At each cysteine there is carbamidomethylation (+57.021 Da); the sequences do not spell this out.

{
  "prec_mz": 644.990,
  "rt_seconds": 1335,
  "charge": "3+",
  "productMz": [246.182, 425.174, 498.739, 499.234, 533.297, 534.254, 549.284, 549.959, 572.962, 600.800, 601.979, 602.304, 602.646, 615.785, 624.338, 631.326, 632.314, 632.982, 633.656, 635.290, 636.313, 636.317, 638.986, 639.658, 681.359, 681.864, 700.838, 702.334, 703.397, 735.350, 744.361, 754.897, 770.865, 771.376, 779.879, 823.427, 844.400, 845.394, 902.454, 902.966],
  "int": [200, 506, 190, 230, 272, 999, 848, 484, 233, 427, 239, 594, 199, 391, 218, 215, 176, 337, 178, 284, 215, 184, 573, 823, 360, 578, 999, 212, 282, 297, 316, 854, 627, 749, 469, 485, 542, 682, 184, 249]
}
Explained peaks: 246.182 is y2 | 425.174 is b4 | 498.739 is b9^2 | 533.297 is y5 | 534.254 is b10^2 | 549.284 is y15^3 | 572.962 is y16^3 | 601.979 is y17^3 | 615.785 is b11^2 | 624.338 is y12^2 | 635.290 is b12-H2O^2 | 638.986 is precursor-H2O^3 | 681.359 is y13^2 | 681.864 is y13^2 M+1 | 700.838 is b13^2 | 703.397 is y7 | 735.350 is b14-H2O^2 | 744.361 is b14^2 | 754.897 is y14^2 | 770.865 is b15-H2O^2 | 779.879 is b15^2 | 823.427 is y15^2 | 844.400 is b16^2 | 902.454 is y17^2
Proposed sequence: (ac)-SSAHFNRGPAYGLSAEVK - 0.99
Elemental formula: C85H129N25O27; Monoisotopic mass: 1931.9490 Da; Backbone bonds with an ion: 13 of 17; Measured neutral mass: 1931.948 Da

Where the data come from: Source species: Ovis aries. For digestion, trypsin was used. Recorded on timsTOF Pro.